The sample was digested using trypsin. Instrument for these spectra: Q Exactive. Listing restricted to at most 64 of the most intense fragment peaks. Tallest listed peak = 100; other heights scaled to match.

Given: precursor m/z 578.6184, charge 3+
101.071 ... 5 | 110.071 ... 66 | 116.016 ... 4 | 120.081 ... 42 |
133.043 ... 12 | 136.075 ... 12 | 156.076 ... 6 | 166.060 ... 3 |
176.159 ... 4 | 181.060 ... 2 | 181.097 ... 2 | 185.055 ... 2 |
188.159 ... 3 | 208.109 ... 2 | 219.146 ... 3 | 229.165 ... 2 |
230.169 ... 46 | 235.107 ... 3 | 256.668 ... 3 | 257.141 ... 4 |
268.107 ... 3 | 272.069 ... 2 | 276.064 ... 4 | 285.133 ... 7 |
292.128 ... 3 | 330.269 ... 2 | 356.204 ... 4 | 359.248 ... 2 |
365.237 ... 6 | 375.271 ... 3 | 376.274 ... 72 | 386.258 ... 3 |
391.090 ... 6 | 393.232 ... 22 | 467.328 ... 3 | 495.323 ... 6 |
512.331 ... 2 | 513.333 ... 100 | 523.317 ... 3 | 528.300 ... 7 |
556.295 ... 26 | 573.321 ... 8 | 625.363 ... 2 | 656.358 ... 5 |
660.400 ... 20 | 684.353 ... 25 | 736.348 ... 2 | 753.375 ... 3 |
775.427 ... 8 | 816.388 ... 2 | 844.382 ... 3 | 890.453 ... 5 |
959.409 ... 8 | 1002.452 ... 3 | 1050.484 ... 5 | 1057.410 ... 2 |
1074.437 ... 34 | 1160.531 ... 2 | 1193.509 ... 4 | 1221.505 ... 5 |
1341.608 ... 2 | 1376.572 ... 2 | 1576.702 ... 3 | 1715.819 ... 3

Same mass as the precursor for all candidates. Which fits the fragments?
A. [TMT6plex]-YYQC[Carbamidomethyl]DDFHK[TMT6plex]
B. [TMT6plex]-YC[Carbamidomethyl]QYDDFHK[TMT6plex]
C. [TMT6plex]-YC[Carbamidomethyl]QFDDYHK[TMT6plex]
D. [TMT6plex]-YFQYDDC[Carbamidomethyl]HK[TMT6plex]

Option A, [TMT6plex]-YYQC[Carbamidomethyl]DDFHK[TMT6plex].

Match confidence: very strong
Assignments: 101.071 is immonium Q | 110.071 is immonium H | 120.081 is immonium F | 133.043 is immonium C(cam) | 136.075 is immonium Y | 230.169 is intact tag | 257.141 is internal FH-CO | 276.064 is internal C[Carbamidomethyl]D | 285.133 is internal FH | 292.128 is internal YQ | 359.248 is y1-NH3 | 365.237 is a1 | 376.274 is y1 | 391.090 is internal C[Carbamidomethyl]DD | 393.232 is b1 | 495.323 is y2-H2O | 513.333 is y2 | 528.300 is a2 | 556.295 is b2 | 656.358 is a3 | 660.400 is y3 | 684.353 is b3 | 775.427 is y4 | 816.388 is a4 | 844.382 is b4 | 890.453 is y5 | 959.409 is b5 | 1050.484 is y6 | 1057.410 is b6-NH3 | 1074.437 is b6 | 1160.531 is y7-H2O | 1193.509 is a7 | 1221.505 is b7 | 1341.608 is y8